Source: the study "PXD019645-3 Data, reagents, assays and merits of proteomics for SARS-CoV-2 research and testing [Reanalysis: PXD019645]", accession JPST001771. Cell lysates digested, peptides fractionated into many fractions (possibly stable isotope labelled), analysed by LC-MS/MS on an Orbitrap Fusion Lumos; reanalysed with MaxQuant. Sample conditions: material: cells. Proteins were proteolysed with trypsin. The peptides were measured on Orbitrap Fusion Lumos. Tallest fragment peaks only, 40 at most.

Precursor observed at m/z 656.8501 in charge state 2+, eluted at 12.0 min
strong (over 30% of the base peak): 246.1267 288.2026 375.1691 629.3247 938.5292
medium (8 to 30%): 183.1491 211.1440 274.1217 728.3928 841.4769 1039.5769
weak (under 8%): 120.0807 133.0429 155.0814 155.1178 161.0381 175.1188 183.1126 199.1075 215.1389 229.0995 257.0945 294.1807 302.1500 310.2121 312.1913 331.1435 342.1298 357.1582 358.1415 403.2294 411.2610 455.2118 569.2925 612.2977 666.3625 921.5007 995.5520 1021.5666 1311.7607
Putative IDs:
1) C(+57.02)LTPLVPEDLR: 99%
Modified residues: carbamidomethylation on C1
Formula: C57H97N15O18S
Share of listed intensity explained: 91%
Measured neutral mass: 1311.686 Da
Stretches of unproven order: C1-L2, P7-E8
Labelled peaks: y8 938.5292 | y5 629.3247 | a2 246.1267 | y2 288.2026 | b3 375.1691 | y9 1039.5769 | b2 274.1217 | y6 728.3928 | int. PL 211.1440 | int. PL-CO 183.1491 | y7 841.4769 | y5-NH3 612.2977 | int. PLV 310.2121 | int. LTP 312.1913 | a1 133.0429 | y9-H2O 1021.5666 | b3-H2O 357.1582 | y1 175.1188 | int. LTP-H2O 294.1807 | int. LT 215.1389 | y3 403.2294 | int. TPLV 411.2610 | b6-H2O 666.3625 | int. PED 342.1298 | y8-NH3 921.5007 | int. TP 199.1075 | int. PEDL 455.2118